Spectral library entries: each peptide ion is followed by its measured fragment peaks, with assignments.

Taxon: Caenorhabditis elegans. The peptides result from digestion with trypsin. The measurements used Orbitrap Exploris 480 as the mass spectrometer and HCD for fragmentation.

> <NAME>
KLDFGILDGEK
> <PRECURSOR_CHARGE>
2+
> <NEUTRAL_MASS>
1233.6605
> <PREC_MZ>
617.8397
120.0798; 17.8 [imm F]
129.1015; 100.0 [y1-H2O]
130.0855; 12.9 [y1-NH3]
136.0750; 12.7
147.1121; 27.3 [y1]
173.1267; 2.4
175.1184; 9.3
197.1635; 11.4
199.1055; 4.3
199.1796; 6.6 [int(IL-CO)]
201.1219; 3.5 [int(LD-CO)]
214.1901; 3.5 [a2]
215.1373; 2.6
224.1749; 4.4 [b2-H2O]
225.1580; 5.1 [b2-NH3]
226.0805; 2.3
227.1746; 3.3 [int(IL)]
229.1172; 3.9 [int(LD)]
235.1064; 4.3 [int(DF-CO)]
242.1851; 5.8 [b2]
244.0915; 2.5
244.1625; 2.7
258.1442; 2.4 [y2-H2O]
261.1566; 2.4
263.1011; 3.7 [int(DF)]
276.1543; 2.5 [y2]
320.1218; 4.4 [int(DFG)]
333.1757; 31.3 [y3]
339.2058; 3.5 [b3-H2O]
340.1859; 3.9 [b3-NH3]
357.2134; 10.8 [b3]
433.2075; 3.7 [int(LDFG)]
448.2000; 14.0 [y4]
476.2845; 3.1 [a4]
482.2612; 2.7
485.2844; 2.2
497.2411; 2.3 [y9^2]
501.3094; 2.3
504.2787; 5.7 [b4]
544.2810; 2.9 [b5-NH3]
546.2943; 4.6
561.2885; 18.0 [y5]
596.2957; 2.7
608.8346; 4.2 [precursor-H2O^2]
609.3188; 14.4 [precursor-NH3^2]
674.3734; 9.8 [y6]
675.3881; 2.9
731.3925; 19.7 [y7]
750.3263; 2.2
787.4581; 4.3 [b7]
807.4008; 4.2
808.4118; 4.7
875.5084; 2.5
878.4570; 25.3 [y8]
897.3831; 7.2
902.4896; 10.1 [b8]
975.4786; 3.5 [y9-H2O]
980.4968; 2.3
993.4833; 58.9 [y9]
1010.4729; 6.6
1050.5017; 2.4
1088.5560; 8.4 [b10]
1089.5741; 4.4
1106.5702; 38.0 [y10]
END
Confidence in the match: very strong

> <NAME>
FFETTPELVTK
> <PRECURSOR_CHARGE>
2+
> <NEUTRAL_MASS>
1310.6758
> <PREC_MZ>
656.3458
120.0801; 100.0 [imm F]
129.1015; 5.1 [y1-H2O]
130.0858; 2.8 [y1-NH3]
136.0755; 2.3
147.1121; 5.3 [y1]
175.1183; 3.5
185.0906; 6.9
207.1117; 22.6
213.0860; 14.3
215.1389; 2.1
227.1023; 4.6 [int(PE)]
230.0780; 2.3
235.1061; 3.5
248.1597; 8.2 [y2]
249.1219; 4.7 [int(FE-CO)]
267.1114; 4.0
267.1479; 79.1 [a2]
277.1171; 8.0 [int(FE)]
290.8266; 2.2
295.1424; 26.7 [b2]
296.1503; 3.2
314.1330; 3.8
340.1848; 8.9 [int(PEL)]
342.1279; 7.8
343.7068; 4.4 [y6^2]
347.2248; 5.5 [y3]
360.1561; 3.4 [int(FET-H2O)]
378.1660; 2.6 [int(FET)]
411.2606; 4.2
424.1850; 5.9 [b3]
439.2500; 6.9 [int(PELV)]
460.3125; 4.7 [y4]
461.2029; 2.9
472.2872; 22.1
525.2365; 2.6 [b4]
529.7465; 3.0
538.2527; 6.6
538.7562; 21.6
540.3029; 4.1 [int(PELVT)]
587.3083; 4.0
589.3359; 2.7
604.2197; 3.1
605.2262; 3.8
641.3534; 3.5
671.8735; 6.2
686.4052; 37.6 [y6]
706.3481; 2.7
734.3729; 7.2
736.3928; 3.0
752.3788; 4.8
787.4559; 16.5 [y7]
863.4200; 4.1
864.4287; 7.9
888.5000; 28.6 [y8]
945.4730; 2.7
978.4532; 4.5
979.4560; 13.7
999.5342; 9.7 [y9-H2O]
1017.5394; 41.1 [y9]
1018.3102; 2.6
1075.4893; 3.2
1076.5009; 13.6
1164.6108; 8.1 [y10]
1165.5927; 3.6
END
Confidence in the match: very strong

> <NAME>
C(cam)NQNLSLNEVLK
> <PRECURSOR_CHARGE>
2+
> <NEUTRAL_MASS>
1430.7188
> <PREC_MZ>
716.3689
120.0804; 28.9
129.1020; 37.6 [y1-H2O]
130.0859; 20.9 [y1-NH3]
133.0428; 55.8 [a1]
136.0752; 22.4
143.1176; 38.9
146.8440; 10.4
147.1124; 47.2 [y1]
171.1127; 27.1
175.1190; 17.2
183.1493; 36.8
201.1218; 67.0 [int(LS)]
211.1439; 24.4
229.1174; 31.9 [int(EV)]
230.0593; 33.6
243.1075; 12.7 [int(NQ)]
258.0533; 24.0 [b2-NH3]
260.1969; 41.8 [y2]
274.0479; 13.6
275.0802; 48.9 [b2]
286.1393; 11.2
310.1764; 10.5
331.1527; 10.4
331.1958; 50.6
343.1594; 10.2 [int(NEV)]
386.1107; 15.9 [b3-NH3]
403.1382; 32.0 [b3]
444.1552; 28.5
474.2672; 12.7
500.1567; 16.1 [b4-NH3]
508.2612; 11.6
549.2744; 14.0
570.3328; 22.1 [y10-H2O^2]
585.2542; 11.1
591.2794; 10.4
592.2684; 13.9
602.3567; 25.4 [y5]
613.2443; 14.8 [b5-NH3]
630.2672; 19.5 [b5]
631.3289; 17.1
636.3439; 18.4 [y11^2]
663.8307; 11.1
678.3399; 15.6
679.3520; 10.7
699.3709; 16.3
707.8600; 28.4 [precursor-NH3^2]
776.4330; 12.8
802.4642; 100.0 [y7]
819.4254; 16.3
880.4720; 11.4
888.4394; 75.5
911.9603; 15.8
915.5547; 51.0 [y8]
927.4542; 10.4
960.5122; 18.3
968.4976; 12.0
987.5178; 20.2
1029.5812; 48.5 [y9]
1030.5995; 20.0
1033.5665; 11.4
1140.6326; 15.3 [y10-NH3]
1145.5328; 17.1
1157.6686; 25.4 [y10]
1282.6598; 22.4
END
Confidence in the match: very strong

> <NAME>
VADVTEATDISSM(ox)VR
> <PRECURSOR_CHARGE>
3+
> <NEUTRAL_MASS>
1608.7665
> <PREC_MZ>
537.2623
129.1014; 3.9
131.1174; 9.3
136.0746; 4.4
143.1172; 24.2 [a2]
147.1121; 3.5
155.0810; 3.8
171.1120; 23.4 [b2]
175.1184; 9.9 [y1]
187.1079; 7.6 [int(DV-CO)]
201.1224; 14.6 [int(VT)]
215.1015; 5.6 [int(DV)]
217.0810; 8.0 [int(TD)]
231.0957; 9.2 [int(TE)]
242.1486; 5.9
254.6295; 4.2 [y4^2]
270.1089; 3.3
274.1862; 6.9 [y2]
286.1388; 20.6 [b3]
298.1414; 7.2 [y5^2]
299.1497; 3.4
302.1342; 6.2 [int(TEA)]
312.1569; 3.3
357.2144; 7.1
369.1746; 8.9
385.1975; 8.0
387.1848; 3.8 [int(ADVT)]
401.2059; 3.6
421.2201; 6.5 [y3]
444.2544; 11.2 [y4-CH4SO]
468.2430; 6.5 [b5-H2O]
471.2572; 6.4
484.2404; 3.0
486.2507; 6.6 [b5]
498.2173; 8.1
500.1940; 3.8
508.2526; 26.7 [y4]
510.2684; 3.0
516.2275; 6.8
518.2068; 4.1
531.2861; 44.9 [y5-CH4SO]
569.2574; 3.7
587.2674; 8.7
595.2838; 100.0 [y5]
599.2722; 3.4
604.2733; 3.0
615.2930; 12.2 [b6]
644.3706; 13.6 [y6-CH4SO]
668.3179; 4.5 [b7-H2O]
686.3310; 7.9 [b7]
702.4180; 3.1
708.3683; 23.6 [y6]
759.3932; 14.4 [y7-CH4SO]
769.3610; 4.9 [b8-H2O]
823.3947; 19.4 [y7]
830.4590; 6.9
831.4603; 14.8
848.4423; 4.1
860.4432; 5.5 [y8-CH4SO]
902.4081; 6.4 [b9]
924.4428; 11.9 [y8]
931.4901; 3.1
942.5012; 5.1
977.4694; 4.3 [y9-H2O]
995.4730; 3.5 [y9]
END
Confidence in the match: very strong

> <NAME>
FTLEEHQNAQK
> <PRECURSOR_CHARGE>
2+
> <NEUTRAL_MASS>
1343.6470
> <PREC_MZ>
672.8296
120.0799; 25.4 [imm F]
129.1012; 28.4 [y1-H2O]
130.0853; 12.8 [y1-NH3]
136.0744; 22.1
146.0800; 12.0
147.0746; 13.6
147.1121; 17.4 [y1]
158.0797; 32.1
169.4105; 7.7
175.1035; 10.5
175.1193; 18.8
185.1433; 8.0
187.1427; 8.8
197.1293; 8.1
201.0662; 8.7
201.0859; 99.9
216.0911; 7.7
221.1256; 15.5 [a2]
231.1098; 8.8 [b2-H2O]
249.1226; 16.4 [b2]
285.1308; 9.8
300.1162; 7.8
301.1147; 10.1
344.1936; 10.9 [b3-H2O]
548.7656; 21.1 [y9^2]
564.2710; 47.0
568.2765; 16.1
577.2777; 9.5
581.2794; 10.7
588.3049; 8.2 [y5]
590.2743; 12.1
599.2921; 27.1 [y10^2]
599.7841; 15.7 [b10^2]
650.3037; 11.4
663.8102; 28.3 [precursor-H2O^2]
664.3131; 41.6 [precursor-NH3^2]
725.3641; 18.8 [y6]
757.3215; 8.1
776.4004; 14.0
854.4097; 15.5 [y7]
885.4086; 8.7 [b7]
953.4269; 9.2
967.4233; 8.3
983.4413; 18.4 [y8]
1069.4910; 8.2
1070.4738; 11.0 [b9]
1096.5211; 18.5 [y9]
1127.5253; 100.0
1153.5146; 36.8
1170.5175; 19.6
END
Confidence in the match: very strong

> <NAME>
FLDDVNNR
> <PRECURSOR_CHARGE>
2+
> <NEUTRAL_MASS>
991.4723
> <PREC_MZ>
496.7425
120.0801; 100.0 [imm F]
129.0652; 2.6
129.1016; 7.7
130.0855; 2.6
136.0749; 2.5
147.1119; 5.8
155.0809; 1.8
157.1325; 1.6
173.1274; 3.6
175.1180; 5.5 [y1]
199.1794; 2.2
200.1019; 4.1
201.1234; 2.5 [int(LD-CO)]
203.0654; 1.6
229.1165; 1.4 [int(LD)]
233.1636; 61.3 [a2]
243.1460; 1.1 [b2-H2O]
246.1797; 2.6
249.1221; 1.2
261.1588; 9.7 [b2]
271.1376; 2.1
272.1347; 2.2 [y2-NH3]
285.1916; 2.1
289.1620; 1.5 [y2]
313.1842; 1.4
316.1511; 1.1
330.1274; 1.6 [int(DDV)]
361.2025; 1.6
369.1479; 1.0
376.1867; 1.9 [b3]
386.1776; 2.4 [y3-NH3]
403.2017; 7.8 [y3]
435.1493; 1.0
439.2125; 1.8
474.2358; 1.0
502.2708; 20.4 [y4]
512.1965; 4.0
531.2589; 6.2
600.2695; 1.6 [y5-NH3]
609.2496; 8.0
617.2964; 21.7 [y5]
678.3298; 9.1
680.2916; 3.7
714.3147; 2.5 [y6-H2O]
715.2978; 3.7 [y6-NH3]
732.3231; 95.7 [y6]
742.3182; 1.7
765.3630; 2.2
791.4120; 1.0
845.4067; 18.2 [y7]
END
Confidence in the match: very strong